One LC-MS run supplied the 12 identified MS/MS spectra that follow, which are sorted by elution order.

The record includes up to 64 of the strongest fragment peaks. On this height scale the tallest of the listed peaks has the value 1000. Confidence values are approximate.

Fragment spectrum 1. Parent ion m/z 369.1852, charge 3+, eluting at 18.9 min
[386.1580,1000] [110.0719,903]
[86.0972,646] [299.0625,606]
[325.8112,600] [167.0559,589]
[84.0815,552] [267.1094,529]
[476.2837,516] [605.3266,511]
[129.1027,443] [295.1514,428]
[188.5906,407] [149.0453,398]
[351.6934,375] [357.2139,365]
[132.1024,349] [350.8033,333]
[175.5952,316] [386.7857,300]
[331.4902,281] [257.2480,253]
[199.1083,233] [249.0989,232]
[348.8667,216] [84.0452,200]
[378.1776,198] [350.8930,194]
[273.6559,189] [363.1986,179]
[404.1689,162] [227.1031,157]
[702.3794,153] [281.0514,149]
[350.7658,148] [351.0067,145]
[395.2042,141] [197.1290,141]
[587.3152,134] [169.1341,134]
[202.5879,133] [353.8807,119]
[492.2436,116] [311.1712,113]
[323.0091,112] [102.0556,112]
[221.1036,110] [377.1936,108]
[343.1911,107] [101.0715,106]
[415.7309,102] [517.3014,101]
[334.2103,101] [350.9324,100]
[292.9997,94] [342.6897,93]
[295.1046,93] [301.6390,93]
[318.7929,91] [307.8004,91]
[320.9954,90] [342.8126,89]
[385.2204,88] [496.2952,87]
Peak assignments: y1 = 132.1024, y4 = 476.2837, y5 = 605.3266, y6 = 702.3794, y6^2+ = 351.6934, b2 = 267.1094, b3 = 404.1689, b3^2+ = 202.5879, y5-H2O = 587.3152, y6-H2O^2+ = 342.6897, b2-H2O = 249.0989, b3-H2O = 386.1580, immonium E-H2O = 84.0452, immonium L/I = 86.0972, immonium E = 102.0556, immonium H = 110.0719
Call: HEHPESTRI
Probability correct: 99%
Cleavages seen: 5 of 8
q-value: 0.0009
Protein: Spectrin beta chain, non-erythrocytic 2 (SPTBN2, O15020)
Location: 1657-1665

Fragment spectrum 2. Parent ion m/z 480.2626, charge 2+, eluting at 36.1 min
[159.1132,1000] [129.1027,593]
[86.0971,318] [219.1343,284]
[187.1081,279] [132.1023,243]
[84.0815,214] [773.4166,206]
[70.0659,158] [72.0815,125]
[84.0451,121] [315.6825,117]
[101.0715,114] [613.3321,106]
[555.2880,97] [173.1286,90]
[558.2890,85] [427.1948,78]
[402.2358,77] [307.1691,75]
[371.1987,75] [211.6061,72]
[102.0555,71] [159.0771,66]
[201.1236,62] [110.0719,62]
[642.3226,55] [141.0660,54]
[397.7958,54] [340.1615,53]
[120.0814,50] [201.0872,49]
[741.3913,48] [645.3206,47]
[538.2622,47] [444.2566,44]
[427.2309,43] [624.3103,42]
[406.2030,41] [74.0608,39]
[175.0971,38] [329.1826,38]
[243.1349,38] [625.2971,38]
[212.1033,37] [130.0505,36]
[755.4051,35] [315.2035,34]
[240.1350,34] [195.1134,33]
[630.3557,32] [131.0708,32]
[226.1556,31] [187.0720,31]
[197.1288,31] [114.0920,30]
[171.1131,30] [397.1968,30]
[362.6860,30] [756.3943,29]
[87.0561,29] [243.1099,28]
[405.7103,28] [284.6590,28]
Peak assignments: y1 = 132.1023, y2 = 219.1343, y5 = 558.2890, y6 = 645.3206, y7 = 773.4166, b2 = 187.1081, b3 = 315.2035, b4 = 402.2358, b6 = 613.3321, b6^2+ = 307.1691, b7 = 741.3913, b7^2+ = 371.1987, y1-H2O = 114.0920, y2-H2O = 201.1236, y3-H2O = 329.1826, y7-H2O = 755.4051, y7-NH3 = 756.3943, b7-NH3^2+ = 362.6860, b8-H2O^2+ = 405.7103, b8-NH3^2+ = 406.2030, a2 = 159.1132, int. PN = 212.1033, int. NQ = 243.1099, int. PNQ = 340.1615, int. SPNQ = 427.1948, int. KSPN = 427.2309, immonium P = 70.0659, immonium V = 72.0815, immonium Q-NH3 = 84.0451, immonium K-NH3 = 84.0815, immonium L/I = 86.0971, immonium N = 87.0561, immonium Q = 101.0715
Call: SVKSPNQSL
Probability correct: 99%
Cleavages seen: 6 of 8
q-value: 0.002
Protein: RAD51-associated protein 1 (RAD51AP1, Q96B01)
Location: 324-332

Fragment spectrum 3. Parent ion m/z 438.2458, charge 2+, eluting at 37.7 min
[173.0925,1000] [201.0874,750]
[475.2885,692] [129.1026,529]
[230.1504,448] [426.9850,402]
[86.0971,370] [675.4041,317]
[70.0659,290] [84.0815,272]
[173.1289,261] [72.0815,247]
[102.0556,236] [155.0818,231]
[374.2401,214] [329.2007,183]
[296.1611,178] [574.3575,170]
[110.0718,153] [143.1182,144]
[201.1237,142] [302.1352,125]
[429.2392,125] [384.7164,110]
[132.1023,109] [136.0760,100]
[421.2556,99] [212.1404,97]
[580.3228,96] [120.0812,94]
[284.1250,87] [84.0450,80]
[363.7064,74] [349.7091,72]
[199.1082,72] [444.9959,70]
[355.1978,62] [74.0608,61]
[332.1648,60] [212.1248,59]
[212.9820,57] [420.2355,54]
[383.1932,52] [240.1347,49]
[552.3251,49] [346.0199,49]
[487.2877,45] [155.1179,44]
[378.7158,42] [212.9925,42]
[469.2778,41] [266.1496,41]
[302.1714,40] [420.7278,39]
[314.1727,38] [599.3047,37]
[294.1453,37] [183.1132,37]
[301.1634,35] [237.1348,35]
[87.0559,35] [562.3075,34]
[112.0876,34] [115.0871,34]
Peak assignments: y1 = 132.1023, y4 = 374.2401, y5 = 475.2885, y6 = 574.3575, y7 = 675.4041, b2 = 201.0874, b3 = 302.1352, y7-H2O^2+ = 329.2007, b3-H2O = 284.1250, b4-H2O = 383.1932, a2 = 173.0925, precursor-H2O^2+ = 429.2392, int. TV-CO = 173.1289, int. TV-H2O = 183.1132, int. TV = 201.1237, int. TK-H2O = 212.1404, int. TK = 230.1504, int. TVT = 302.1714, immonium V = 72.0815, immonium T = 74.0608, immonium E-H2O = 84.0450, immonium K-NH3 = 84.0815, immonium L/I = 86.0971, immonium E = 102.0556
Call: AETVTKGGI
Probability correct: 99%
Cleavages seen: 5 of 8
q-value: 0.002
Protein: 10 kDa heat shock protein, mitochondrial (HSPE1, P61604)
Location: 23-31

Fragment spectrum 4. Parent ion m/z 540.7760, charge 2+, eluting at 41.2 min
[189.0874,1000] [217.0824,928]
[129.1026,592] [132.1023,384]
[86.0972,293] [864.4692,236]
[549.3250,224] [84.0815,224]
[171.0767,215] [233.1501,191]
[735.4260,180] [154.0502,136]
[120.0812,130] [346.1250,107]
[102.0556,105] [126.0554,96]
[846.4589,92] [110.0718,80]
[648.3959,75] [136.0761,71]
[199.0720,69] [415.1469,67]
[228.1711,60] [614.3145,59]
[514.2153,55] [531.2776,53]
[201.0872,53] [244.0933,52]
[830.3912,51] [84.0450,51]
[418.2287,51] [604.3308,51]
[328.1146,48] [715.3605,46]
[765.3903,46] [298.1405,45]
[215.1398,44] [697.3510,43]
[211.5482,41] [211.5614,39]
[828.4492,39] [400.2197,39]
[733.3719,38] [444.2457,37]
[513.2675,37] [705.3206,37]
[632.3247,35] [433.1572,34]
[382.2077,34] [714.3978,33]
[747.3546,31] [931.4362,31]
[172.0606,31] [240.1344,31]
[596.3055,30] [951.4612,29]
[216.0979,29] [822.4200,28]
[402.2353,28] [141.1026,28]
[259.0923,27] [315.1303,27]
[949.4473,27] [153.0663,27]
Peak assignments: y1 = 132.1023, y2 = 233.1501, y5 = 549.3250, y6 = 648.3959, y7 = 735.4260, y8 = 864.4692, b2 = 217.0824, b3 = 346.1250, b4 = 433.1572, b7 = 747.3546, b9 = 949.4473, y2-H2O = 215.1398, y8-H2O = 846.4589, b2-H2O = 199.0720, b3-H2O = 328.1146, b4-H2O = 415.1469, b5-H2O = 514.2153, b8-H2O = 830.3912, b9-H2O = 931.4362, a2 = 189.0874, int. VK = 228.1711, int. EE = 259.0923, int. SVKS = 402.2353, int. KSTT = 418.2287, int. ESVK = 444.2457, immonium E-H2O = 84.0450, immonium K-NH3 = 84.0815, immonium L/I = 86.0972, immonium E = 102.0556
Call: SEESVKSTTL
Probability correct: 99%
Cleavages seen: 7 of 9
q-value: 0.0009
Protein: Lysine-specific demethylase 2B (KDM2B, Q8NHM5)
Location: 477-486

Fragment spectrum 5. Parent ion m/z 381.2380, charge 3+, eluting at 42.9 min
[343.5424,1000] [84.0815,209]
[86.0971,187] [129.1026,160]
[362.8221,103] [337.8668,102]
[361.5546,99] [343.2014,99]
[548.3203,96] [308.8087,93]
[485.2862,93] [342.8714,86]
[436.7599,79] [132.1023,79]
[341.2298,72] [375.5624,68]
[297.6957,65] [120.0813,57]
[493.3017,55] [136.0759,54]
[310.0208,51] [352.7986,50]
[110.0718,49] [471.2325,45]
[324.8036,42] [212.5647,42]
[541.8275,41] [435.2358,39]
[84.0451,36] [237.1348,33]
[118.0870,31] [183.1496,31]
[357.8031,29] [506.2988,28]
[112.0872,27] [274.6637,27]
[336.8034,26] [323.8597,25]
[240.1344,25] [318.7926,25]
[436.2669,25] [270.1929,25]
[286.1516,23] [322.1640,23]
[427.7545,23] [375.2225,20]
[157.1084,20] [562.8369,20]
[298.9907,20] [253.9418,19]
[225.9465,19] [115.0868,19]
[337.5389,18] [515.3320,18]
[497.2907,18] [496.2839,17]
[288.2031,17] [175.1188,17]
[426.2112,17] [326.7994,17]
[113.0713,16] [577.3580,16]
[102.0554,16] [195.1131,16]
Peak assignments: y1 = 132.1023, y2 = 288.2031, y4 = 548.3203, y4^2+ = 274.6637, y7^2+ = 436.7599, y8^2+ = 493.3017, b2 = 270.1929, b3 = 341.2298, b5^2+ = 297.6957, b7^2+ = 427.7545, b5-NH3 = 577.3580, b8-NH3^2+ = 497.2907, precursor-NH3^3+ = 375.5624, immonium L/I = 86.0971, immonium R-NH3 = 112.0872, immonium Y = 136.0759
Call: RIAPRPYRL
Probability correct: 99%
Cleavages seen: 6 of 8
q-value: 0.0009
Protein: Protein SON (SON, P18583)
Location: 978-986

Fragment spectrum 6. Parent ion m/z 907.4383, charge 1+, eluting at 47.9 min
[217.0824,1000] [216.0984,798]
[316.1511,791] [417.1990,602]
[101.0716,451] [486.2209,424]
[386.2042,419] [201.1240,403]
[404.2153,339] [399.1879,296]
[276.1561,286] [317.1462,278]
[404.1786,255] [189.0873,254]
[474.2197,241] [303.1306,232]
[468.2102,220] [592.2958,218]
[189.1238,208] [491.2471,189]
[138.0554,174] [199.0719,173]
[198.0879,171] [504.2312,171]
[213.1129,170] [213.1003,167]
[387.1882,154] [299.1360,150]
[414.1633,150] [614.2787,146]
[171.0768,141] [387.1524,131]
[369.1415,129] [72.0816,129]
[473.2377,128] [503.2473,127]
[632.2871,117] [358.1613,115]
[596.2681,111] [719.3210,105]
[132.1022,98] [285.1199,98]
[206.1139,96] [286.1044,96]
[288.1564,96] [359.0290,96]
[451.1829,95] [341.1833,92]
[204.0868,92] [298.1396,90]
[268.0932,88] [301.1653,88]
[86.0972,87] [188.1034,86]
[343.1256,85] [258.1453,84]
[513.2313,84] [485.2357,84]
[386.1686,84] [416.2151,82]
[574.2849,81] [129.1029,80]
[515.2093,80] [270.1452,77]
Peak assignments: y1 = 132.1022, y2 = 189.1238, y3 = 276.1561, y4 = 404.2153, y5 = 491.2471, y6 = 592.2958, b2 = 217.0824, b3 = 316.1511, b4 = 417.1990, b5 = 504.2312, b6 = 632.2871, b7 = 719.3210, y3-H2O = 258.1453, y4-H2O = 386.2042, y4-NH3 = 387.1882, y5-H2O = 473.2377, y5-NH3 = 474.2197, y6-H2O = 574.2849, b4-H2O = 399.1879, b5-H2O = 486.2209, b6-H2O = 614.2787, a2 = 189.0873, a3 = 288.1564, int. SQ-CO = 188.1034, int. SQ-H2O = 198.0879, int. VT = 201.1240, int. SQ = 216.0984, int. SQS-H2O = 285.1199, int. TSQ-H2O = 299.1360, int. SQS = 303.1306, int. TSQ = 317.1462, int. TSQS = 404.1786, int. VTSQ = 416.2151, immonium V = 72.0816, immonium L/I = 86.0972, immonium Q = 101.0716
Call: SEVTSQSGL
Probability correct: 99%
Cleavages seen: 7 of 8
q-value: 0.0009
Protein: Disks large-associated protein 4 (DLGAP4, Q9Y2H0)
Location: 597-605

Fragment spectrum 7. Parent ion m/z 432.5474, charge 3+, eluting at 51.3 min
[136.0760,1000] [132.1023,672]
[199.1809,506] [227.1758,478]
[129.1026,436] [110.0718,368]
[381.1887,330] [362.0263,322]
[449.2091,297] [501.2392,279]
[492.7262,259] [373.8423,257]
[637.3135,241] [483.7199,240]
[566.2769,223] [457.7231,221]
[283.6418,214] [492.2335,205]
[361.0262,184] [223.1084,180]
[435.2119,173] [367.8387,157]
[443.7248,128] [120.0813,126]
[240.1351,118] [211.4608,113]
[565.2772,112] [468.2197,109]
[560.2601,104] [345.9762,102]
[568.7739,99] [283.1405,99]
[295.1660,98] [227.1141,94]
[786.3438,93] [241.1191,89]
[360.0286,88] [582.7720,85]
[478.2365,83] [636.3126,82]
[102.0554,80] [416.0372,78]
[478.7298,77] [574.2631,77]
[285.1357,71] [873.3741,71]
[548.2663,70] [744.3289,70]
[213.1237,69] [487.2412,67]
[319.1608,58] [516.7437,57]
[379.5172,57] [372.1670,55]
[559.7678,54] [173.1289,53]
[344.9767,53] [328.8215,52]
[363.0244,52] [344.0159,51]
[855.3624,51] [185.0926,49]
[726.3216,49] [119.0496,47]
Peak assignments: y1 = 132.1023, y2 = 295.1660, b7^2+ = 457.7231, b8^2+ = 501.2392, b9^2+ = 582.7720, b2-H2O = 240.1351, b2-NH3 = 241.1191, b7-NH3^2+ = 449.2091, b8-H2O^2+ = 492.2335, b8-NH3^2+ = 492.7262, b9-NH3^2+ = 574.2631, int. FHS = 372.1670, immonium E = 102.0554, immonium H = 110.0718, immonium F = 120.0813, immonium Y = 136.0760
Call: KEKEDFHSYL
Probability correct: 90%
Cleavages seen: 3 of 9
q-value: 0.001
Protein: Abnormal spindle-like microcephaly-associated protein (ASPM, Q8IZT6)
Location: 536-545

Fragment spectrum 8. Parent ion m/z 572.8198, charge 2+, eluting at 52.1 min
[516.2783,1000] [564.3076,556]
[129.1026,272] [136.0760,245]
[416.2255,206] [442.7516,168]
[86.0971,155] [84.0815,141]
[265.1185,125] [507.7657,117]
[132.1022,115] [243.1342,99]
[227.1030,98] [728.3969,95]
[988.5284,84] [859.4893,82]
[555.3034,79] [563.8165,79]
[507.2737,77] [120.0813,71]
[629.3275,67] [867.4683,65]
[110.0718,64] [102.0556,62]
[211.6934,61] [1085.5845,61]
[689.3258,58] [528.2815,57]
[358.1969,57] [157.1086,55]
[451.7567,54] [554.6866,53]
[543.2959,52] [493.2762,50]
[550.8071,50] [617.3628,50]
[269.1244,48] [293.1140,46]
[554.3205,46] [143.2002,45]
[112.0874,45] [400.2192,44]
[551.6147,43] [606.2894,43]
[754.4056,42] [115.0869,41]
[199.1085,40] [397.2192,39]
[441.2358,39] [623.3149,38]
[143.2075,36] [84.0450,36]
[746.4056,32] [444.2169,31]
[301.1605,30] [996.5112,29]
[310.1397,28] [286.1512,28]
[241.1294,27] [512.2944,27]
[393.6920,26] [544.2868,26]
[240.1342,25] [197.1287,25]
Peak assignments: y1 = 132.1022, y5 = 617.3628, y6 = 746.4056, y7 = 859.4893, y8 = 988.5284, b2 = 286.1512, b4 = 528.2815, b5 = 629.3275, b6 = 728.3969, b7^2+ = 442.7516, b8^2+ = 507.2737, y2-H2O = 243.1342, y3-NH3 = 400.2192, b2-NH3 = 269.1244, b7-NH3 = 867.4683, b8-NH3 = 996.5112, precursor-H2O^2+ = 563.8165, precursor-NH3^2+ = 564.3076, immonium E-H2O = 84.0450, immonium L/I = 86.0971, immonium E = 102.0556, immonium R-NH3 = 112.0874
Call: RELETVREL
Probability correct: 99%
Cleavages seen: 8 of 8
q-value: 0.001
Protein: Talin-1 (TLN1, Q9Y490)
Location: 1368-1376

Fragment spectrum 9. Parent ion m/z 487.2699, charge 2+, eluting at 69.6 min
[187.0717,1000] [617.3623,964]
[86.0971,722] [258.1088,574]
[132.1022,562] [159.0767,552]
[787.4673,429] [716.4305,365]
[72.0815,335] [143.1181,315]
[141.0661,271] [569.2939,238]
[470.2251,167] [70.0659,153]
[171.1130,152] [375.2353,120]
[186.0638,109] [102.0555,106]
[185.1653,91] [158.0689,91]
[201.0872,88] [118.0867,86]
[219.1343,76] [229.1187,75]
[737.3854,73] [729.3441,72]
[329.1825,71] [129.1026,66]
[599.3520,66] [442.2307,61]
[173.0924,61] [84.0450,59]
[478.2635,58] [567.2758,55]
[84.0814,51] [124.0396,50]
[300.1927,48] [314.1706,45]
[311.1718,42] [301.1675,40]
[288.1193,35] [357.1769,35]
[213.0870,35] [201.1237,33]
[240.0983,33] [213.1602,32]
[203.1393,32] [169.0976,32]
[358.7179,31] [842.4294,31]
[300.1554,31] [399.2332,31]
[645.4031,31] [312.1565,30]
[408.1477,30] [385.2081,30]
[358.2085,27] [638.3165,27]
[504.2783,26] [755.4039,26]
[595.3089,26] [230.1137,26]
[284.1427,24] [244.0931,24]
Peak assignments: y1 = 132.1022, y2 = 219.1343, y3 = 375.2353, y5 = 617.3623, y6 = 716.4305, y6^2+ = 358.7179, y7 = 787.4673, b2 = 187.0717, b3 = 258.1088, b4 = 357.1769, b7 = 755.4039, b8 = 842.4294, y2-H2O = 201.1237, y3-NH3 = 358.2085, y5-H2O = 599.3520, b3-H2O = 240.0983, a2 = 159.0767, a3 = 230.1137, a4 = 329.1825, precursor-H2O^2+ = 478.2635, int. AV-CO = 143.1181, int. AV = 171.1130, int. EA-CO = 173.0924, int. EA = 201.0872, int. VE = 229.1187, int. EAV = 300.1554, int. ELR = 399.2332, immonium V = 72.0815, immonium E-H2O = 84.0450, immonium L/I = 86.0971, immonium E = 102.0555
Call: GEAVELRSL
Probability correct: 99%
Cleavages seen: 6 of 8
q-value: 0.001
Protein: Prostamide/prostaglandin F synthase (PRXL2B, Q8TBF2)
Location: 20-28

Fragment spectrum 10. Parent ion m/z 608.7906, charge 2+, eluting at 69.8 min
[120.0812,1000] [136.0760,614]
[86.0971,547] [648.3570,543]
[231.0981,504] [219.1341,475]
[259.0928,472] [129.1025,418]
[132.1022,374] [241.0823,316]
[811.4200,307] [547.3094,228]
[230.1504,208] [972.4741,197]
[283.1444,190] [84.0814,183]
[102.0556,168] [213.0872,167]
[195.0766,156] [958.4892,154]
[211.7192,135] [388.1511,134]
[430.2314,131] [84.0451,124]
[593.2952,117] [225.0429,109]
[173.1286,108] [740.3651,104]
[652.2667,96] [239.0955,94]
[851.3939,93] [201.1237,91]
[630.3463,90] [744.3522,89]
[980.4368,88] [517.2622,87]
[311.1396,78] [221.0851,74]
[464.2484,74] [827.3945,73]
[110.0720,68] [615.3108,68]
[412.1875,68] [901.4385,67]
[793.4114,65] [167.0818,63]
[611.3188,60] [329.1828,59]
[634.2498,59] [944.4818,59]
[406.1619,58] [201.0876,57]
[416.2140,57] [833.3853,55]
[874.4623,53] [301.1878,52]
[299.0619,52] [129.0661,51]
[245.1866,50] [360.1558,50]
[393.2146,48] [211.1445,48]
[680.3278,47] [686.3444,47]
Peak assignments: y1 = 132.1022, y2 = 219.1341, y5 = 547.3094, y6 = 648.3570, y7 = 811.4200, y8 = 958.4892, b2 = 259.0928, b3 = 406.1619, y2-H2O = 201.1237, y6-H2O = 630.3463, y7-H2O = 793.4114, b2-H2O = 241.0823, b3-H2O = 388.1511, b5-H2O = 652.2667, b7-H2O = 851.3939, b8-H2O = 980.4368, a1 = 102.0556, a2 = 231.0981, int. AE = 201.0876, int. TK = 230.1504, int. FY-CO = 283.1444, int. TKA = 301.1878, int. FY = 311.1396, int. KAE = 329.1828, int. YTK = 393.2146, int. FYT = 412.1875, int. KAES = 416.2140, int. TKAE = 430.2314, int. YTKA = 464.2484, immonium E-H2O = 84.0451, immonium K-NH3 = 84.0814, immonium L/I = 86.0971, immonium F = 120.0812, immonium Y = 136.0760
Call: EEFYTKAESL
Probability correct: 99%
Cleavages seen: 6 of 9
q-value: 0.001
Protein: Structural maintenance of chromosomes protein 1A (SMC1A, Q14683)
Location: 1191-1200

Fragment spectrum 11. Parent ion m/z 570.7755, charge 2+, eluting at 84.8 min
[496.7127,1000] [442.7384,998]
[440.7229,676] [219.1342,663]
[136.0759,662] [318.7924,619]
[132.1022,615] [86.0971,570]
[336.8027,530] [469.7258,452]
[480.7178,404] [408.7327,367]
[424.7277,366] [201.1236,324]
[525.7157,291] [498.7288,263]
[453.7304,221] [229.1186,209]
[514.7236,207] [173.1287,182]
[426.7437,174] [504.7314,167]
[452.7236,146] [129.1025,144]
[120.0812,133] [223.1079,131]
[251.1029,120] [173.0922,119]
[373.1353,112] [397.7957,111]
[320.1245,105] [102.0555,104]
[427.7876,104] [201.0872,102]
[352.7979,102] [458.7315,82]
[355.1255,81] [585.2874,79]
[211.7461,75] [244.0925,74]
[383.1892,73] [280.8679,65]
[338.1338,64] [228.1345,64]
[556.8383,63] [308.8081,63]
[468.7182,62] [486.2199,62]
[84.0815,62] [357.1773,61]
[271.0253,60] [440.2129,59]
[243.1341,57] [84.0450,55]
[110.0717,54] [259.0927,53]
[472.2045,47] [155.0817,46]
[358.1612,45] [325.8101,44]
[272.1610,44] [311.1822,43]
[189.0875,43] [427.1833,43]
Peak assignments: y1 = 132.1022, y2 = 219.1342, b2 = 229.1186, b3 = 358.1612, b4 = 472.2045, b5 = 585.2874, a2 = 201.1236, int. SSY-H2O = 320.1245, int. SSY = 338.1338, int. EEN-H2O = 355.1255, int. ENL = 357.1773, int. EEN = 373.1353, int. EENL = 486.2199, immonium E-H2O = 84.0450, immonium L/I = 86.0971, immonium E = 102.0555, immonium Y = 136.0759
Call: VEENLSSYSL
Probability correct: 95%
Cleavages seen: 6 of 9
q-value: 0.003
Protein: Transforming acidic coiled-coil-containing protein 3 (TACC3, Q9Y6A5)
Location: 182-191

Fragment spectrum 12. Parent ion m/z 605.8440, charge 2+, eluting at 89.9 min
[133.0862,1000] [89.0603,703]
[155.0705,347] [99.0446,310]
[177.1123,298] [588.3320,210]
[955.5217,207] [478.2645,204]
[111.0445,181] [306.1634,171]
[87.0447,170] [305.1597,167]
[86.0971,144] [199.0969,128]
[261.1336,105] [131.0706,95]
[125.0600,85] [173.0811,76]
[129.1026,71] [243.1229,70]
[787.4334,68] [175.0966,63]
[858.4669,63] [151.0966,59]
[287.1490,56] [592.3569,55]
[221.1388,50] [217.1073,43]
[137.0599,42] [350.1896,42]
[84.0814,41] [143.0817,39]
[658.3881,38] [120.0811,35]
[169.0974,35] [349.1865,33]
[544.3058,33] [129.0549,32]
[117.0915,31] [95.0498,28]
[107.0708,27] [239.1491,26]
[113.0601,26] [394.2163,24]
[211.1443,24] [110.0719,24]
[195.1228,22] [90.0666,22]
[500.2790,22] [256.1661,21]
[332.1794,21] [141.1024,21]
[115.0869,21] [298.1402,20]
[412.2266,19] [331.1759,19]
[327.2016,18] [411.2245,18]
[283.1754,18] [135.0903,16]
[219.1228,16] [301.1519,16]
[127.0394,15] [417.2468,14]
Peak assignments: y3 = 417.2468, y5 = 658.3881, y6 = 787.4334, y6^2+ = 394.2163, y7 = 858.4669, y8 = 955.5217, y8^2+ = 478.2645, b2 = 143.0817, b3 = 256.1661, a2 = 115.0869, immonium L/I = 86.0971
Call: AALPAELQREL
Probability correct: 90%
Cleavages seen: 6 of 10
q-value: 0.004
Protein: DNA repair protein REV1 (REV1, Q9UBZ9)
Location: 1022-1032

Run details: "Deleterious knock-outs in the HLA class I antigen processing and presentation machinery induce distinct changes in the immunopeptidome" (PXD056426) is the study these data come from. Sample from Homo sapiens. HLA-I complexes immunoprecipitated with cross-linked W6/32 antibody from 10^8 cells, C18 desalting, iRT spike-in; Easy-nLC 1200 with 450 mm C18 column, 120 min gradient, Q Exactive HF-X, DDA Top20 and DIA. The analysis was done without digesting the sample with a protease. The peptide ions were fragmented by HCD.